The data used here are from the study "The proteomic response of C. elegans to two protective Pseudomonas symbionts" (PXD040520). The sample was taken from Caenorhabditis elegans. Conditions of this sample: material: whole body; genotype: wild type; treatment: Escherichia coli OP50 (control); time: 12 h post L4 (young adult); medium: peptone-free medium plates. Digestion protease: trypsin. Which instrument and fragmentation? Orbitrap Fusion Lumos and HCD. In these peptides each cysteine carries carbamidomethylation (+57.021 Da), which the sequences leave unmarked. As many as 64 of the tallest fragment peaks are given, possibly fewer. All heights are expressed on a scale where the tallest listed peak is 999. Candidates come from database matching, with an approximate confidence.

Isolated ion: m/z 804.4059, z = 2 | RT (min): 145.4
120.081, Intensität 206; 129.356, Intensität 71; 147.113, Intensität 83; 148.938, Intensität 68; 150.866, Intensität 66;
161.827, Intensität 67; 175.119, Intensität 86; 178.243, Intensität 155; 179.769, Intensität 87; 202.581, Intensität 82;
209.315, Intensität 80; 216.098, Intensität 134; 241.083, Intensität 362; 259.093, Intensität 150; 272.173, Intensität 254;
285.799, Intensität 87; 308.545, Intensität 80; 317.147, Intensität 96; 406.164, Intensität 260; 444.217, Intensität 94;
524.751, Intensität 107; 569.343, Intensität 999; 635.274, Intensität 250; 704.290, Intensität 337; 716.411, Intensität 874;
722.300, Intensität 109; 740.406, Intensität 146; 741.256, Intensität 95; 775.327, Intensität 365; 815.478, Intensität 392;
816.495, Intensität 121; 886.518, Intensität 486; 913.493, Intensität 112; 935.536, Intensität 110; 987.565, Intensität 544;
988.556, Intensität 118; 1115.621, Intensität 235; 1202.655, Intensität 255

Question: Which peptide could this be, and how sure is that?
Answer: [Acetyl]-SEFSQTAVFPSLPR (prob. 99%)

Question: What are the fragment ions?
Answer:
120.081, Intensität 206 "immonium F"; 129.356, Intensität 71 "unknown"; 147.113, Intensität 83 "unknown"; 148.938, Intensität 68 "unknown"; 150.866, Intensität 66 "unknown";
161.827, Intensität 67 "unknown"; 175.119, Intensität 86 "y1"; 178.243, Intensität 155 "unknown"; 179.769, Intensität 87 "unknown"; 202.581, Intensität 82 "unknown";
209.315, Intensität 80 "unknown"; 216.098, Intensität 134 "internal SQ"; 241.083, Intensität 362 "b2-H2O"; 259.093, Intensität 150 "b2"; 272.173, Intensität 254 "y2";
285.799, Intensität 87 "unknown"; 308.545, Intensität 80 "unknown"; 317.147, Intensität 96 "internal SQT"; 406.164, Intensität 260 "b3"; 444.217, Intensität 94 "unknown";
524.751, Intensität 107 "unknown"; 569.343, Intensität 999 "y5"; 635.274, Intensität 250 "unknown"; 704.290, Intensität 337 "b6-H2O"; 716.411, Intensität 874 "y6";
722.300, Intensität 109 "b6"; 740.406, Intensität 146 "unknown"; 741.256, Intensität 95 "unknown"; 775.327, Intensität 365 "b7-H2O"; 815.478, Intensität 392 "y7";
816.495, Intensität 121 "unknown"; 886.518, Intensität 486 "y8"; 913.493, Intensität 112 "unknown"; 935.536, Intensität 110 "unknown"; 987.565, Intensität 544 "y9";
988.556, Intensität 118 "unknown"; 1115.621, Intensität 235 "y10"; 1202.655, Intensität 255 "y11"

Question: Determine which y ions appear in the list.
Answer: y1, y2, y5, y6, y7, y8, y9, y10 and y11.

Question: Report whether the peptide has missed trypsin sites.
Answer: No, none.

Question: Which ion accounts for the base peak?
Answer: The peak at m/z 569.343 belongs to y5, i.e. the last 5 residues (PSLPR), charge 1+.